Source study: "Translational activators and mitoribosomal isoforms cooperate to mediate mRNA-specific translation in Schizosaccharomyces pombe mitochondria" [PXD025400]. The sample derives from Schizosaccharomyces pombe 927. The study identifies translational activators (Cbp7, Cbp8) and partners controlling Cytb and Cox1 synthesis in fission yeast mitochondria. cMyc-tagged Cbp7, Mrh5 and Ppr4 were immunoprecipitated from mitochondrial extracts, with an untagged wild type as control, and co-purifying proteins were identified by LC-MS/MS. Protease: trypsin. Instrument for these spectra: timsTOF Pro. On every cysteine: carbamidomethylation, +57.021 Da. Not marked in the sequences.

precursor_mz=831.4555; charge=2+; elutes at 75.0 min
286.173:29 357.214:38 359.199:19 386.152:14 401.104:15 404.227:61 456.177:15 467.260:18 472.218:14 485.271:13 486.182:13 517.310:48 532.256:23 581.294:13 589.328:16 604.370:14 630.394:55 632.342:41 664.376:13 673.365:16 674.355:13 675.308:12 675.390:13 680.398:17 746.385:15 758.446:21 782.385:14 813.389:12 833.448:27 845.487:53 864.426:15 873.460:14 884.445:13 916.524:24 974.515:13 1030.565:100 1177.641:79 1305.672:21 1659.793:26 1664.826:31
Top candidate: SVVAQFNASQLITQR (confident)
Modifications: none | Molecular formula: C72H120N22O23 | Theoretical neutral mass: 1660.8897 Da | Intensity explained: 60% | Backbone bonds with an ion: 10 of 14 | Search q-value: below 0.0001 | Source protein: Prohibitin-2 (phb2, O94550) | Location: 147-161 | Measured neutral mass: 1660.896 Da
What each peak is:
* 404.23 = y(3)
* 517.31 = y(4)
* 630.39 = y(5)
* 758.45 = y(6)
* 845.49 = y(7)
* 916.52 = y(8)
* 1030.57 = y(9)
* 1177.64 = y(10)
* 589.33 = y(10)^2+
* 286.17 = b(3)
* 357.21 = b(4)
* 485.27 = b(5)
* 632.34 = b(6)
* 746.39 = b(7)
* 467.26 = b(5)-H2O